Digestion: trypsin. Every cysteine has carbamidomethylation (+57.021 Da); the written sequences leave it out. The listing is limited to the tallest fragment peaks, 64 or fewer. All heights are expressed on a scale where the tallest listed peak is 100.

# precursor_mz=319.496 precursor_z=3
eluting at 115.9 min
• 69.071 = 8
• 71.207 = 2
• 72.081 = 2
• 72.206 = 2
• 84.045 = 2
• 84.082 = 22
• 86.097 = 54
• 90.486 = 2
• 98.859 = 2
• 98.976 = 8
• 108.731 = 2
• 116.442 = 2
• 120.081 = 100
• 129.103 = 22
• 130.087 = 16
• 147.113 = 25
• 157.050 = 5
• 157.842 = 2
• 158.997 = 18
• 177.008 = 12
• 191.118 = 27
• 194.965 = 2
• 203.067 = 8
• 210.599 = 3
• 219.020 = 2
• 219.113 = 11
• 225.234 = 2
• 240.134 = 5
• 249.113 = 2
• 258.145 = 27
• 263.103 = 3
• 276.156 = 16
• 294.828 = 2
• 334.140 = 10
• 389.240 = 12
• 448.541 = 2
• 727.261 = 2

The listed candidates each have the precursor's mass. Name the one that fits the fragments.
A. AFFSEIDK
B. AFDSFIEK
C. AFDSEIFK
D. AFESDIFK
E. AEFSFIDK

Candidate B. Match counts for b and y ions: 2 for A, 5 for B, 3 for C, 2 for D and 1 for E.

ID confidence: 99%
Peak identities: imm. E-H2O = 84.045, imm. K-NH3 = 84.082, imm. L/I = 86.097, imm. F = 120.081, y1-H2O = 129.103, y1-NH3 = 130.087, y1 = 147.113, a2 = 191.118, internal-DS = 203.067, b2 = 219.113, y2-H2O = 258.145, internal-FD = 263.103, y2 = 276.156, b3 = 334.140, y3 = 389.240